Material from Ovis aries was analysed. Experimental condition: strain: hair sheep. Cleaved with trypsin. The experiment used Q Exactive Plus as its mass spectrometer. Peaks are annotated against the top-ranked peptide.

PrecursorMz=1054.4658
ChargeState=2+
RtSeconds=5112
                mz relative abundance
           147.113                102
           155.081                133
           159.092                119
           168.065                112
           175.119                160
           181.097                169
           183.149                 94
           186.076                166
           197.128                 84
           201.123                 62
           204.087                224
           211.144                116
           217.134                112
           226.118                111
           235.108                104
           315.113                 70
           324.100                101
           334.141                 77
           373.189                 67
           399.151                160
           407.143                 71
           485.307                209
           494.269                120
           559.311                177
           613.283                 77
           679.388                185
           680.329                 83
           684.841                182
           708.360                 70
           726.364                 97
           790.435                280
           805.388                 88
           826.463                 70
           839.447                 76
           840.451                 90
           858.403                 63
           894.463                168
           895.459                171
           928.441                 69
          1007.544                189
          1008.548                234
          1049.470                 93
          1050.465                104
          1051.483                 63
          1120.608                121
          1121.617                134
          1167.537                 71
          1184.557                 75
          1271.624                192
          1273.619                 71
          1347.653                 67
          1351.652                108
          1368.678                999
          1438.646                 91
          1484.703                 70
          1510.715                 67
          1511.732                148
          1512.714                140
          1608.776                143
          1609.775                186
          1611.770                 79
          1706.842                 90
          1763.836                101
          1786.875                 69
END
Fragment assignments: 175.119 y1 +R, 679.388 y5, 826.463 y6 +F, 1271.624 y10, 1368.678 y11 +P, 684.841 y11 2+, 324.100 b2 +YC(+57.02), 1351.652 y11-NH3, 407.143 b3-H2O
Candidate: YC(+57.02)TAEDPPSC(+57.02)TFPFLFR
ID confidence: 90%
Alternative assignments: -
Modified residues: carbamidomethylation on C2 and carbamidomethylation on C10 | Chemical formula: C96H134N22O28S2 | Backbone bonds with an ion: 6 of 16 | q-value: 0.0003 | Observed mass: 2106.917 Da